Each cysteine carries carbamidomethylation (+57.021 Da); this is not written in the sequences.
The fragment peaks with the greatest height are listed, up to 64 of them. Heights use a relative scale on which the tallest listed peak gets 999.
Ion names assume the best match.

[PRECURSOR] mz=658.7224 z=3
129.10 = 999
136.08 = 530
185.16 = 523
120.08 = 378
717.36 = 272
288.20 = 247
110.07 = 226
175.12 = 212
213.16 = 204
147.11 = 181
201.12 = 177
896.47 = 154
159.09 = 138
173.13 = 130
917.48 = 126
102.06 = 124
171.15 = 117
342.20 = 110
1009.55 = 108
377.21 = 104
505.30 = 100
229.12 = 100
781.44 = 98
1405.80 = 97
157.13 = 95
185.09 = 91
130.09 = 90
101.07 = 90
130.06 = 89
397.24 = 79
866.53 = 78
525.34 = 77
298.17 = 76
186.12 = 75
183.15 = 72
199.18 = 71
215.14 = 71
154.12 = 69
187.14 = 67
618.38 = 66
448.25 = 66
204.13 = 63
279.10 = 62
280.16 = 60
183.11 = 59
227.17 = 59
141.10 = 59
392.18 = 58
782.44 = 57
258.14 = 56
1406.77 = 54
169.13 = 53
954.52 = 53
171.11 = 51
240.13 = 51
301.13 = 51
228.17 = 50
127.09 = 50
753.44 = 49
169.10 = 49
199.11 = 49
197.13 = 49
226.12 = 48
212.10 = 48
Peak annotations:
147.11,y1
377.21,y3
505.30,y4
618.38,y5
781.44,y6
896.47,y7
1009.55,y8
1405.80,y12
213.16,b2
342.20,b3
753.44,b7
866.53,b8
129.10,y1-H2O
130.09,y1-NH3
258.14,y2-H2O
185.16,a2
280.16,internal PSL-H2O
298.17,internal PSL
392.18,internal IDY
397.24,internal PSLV
102.06,immonium E
136.08,immonium Y
Ranked matches:
  LVEVKPSLVIDYLKTEK (0.99)
Chemical formula: C92H156N20O27; Monoisotopic mass: 1973.1449 Da; Error: +0.2 ppm; Share of listed intensity explained: 49%; From protein: Protein mono-ADP-ribosyltransferase PARP14 (PARP14, Q460N5); Order not shown by the fragments: L1-V2, V4-K5, P6-S7, T15-E16

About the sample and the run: The sample originates from Homo sapiens. The sample: material: peripheral blood mononuclear cells; treatment: untreated control; extract: nuclear proteins; method: Q Exactive LC-MS/MS. Digestion enzyme: trypsin. Precursor fragmentation: HCD.